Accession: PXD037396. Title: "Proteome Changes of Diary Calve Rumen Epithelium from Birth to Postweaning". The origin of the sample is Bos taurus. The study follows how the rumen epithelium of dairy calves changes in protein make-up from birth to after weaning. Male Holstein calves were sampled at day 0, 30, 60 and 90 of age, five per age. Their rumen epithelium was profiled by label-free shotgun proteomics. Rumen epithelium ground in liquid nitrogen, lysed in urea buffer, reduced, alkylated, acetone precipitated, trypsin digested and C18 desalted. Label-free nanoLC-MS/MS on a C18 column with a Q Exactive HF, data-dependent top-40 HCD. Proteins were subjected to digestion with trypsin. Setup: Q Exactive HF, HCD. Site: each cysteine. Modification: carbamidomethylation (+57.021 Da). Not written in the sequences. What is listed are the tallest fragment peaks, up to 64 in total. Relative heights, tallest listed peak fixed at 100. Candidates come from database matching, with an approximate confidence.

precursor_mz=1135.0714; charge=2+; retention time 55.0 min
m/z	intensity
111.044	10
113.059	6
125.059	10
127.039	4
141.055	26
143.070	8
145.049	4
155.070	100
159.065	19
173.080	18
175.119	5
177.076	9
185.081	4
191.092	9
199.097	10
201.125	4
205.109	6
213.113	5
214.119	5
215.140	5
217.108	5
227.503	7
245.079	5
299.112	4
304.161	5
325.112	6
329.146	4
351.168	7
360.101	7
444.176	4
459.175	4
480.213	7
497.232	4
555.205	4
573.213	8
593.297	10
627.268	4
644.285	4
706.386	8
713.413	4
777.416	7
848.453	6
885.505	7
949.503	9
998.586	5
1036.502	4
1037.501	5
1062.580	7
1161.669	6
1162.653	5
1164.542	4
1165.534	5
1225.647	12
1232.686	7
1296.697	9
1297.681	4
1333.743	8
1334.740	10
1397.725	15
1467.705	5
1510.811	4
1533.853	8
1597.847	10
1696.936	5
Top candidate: GGVDDEVSLTAYITAALLEM[Oxidation]GK (99%)
Mods: oxidation on M20 | Calculated monoisotopic mass: 2268.1195 Da | Precursor mass error: +3.8 ppm | Intensity explained: 36% | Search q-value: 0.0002 | Neutral mass: 2268.128 Da
Marked peaks:
* 214.12 = b3
* 329.15 = b4
* 351.17 = y3
* 360.10 = internal-DDE
* 444.18 = b5
* 459.18 = internal-VDDE
* 480.21 = y4
* 555.21 = b6-H2O
* 573.21 = b6
* 593.30 = y5
* 706.39 = y6
* 777.42 = y7
* 848.45 = y8
* 885.51 = y9-CH4SO
* 949.50 = y9
* 998.59 = y10-CH4SO
* 1062.58 = y10
* 1225.65 = y11
* 1232.69 = y12-CH4SO
* 1296.70 = y12
* 1333.74 = y13-CH4SO
* 1334.74 = y13-CH4SO isotope
* 1397.73 = y13
* 1510.81 = y14
* 1533.85 = y15-CH4SO
* 1597.85 = y15
* 1696.94 = y16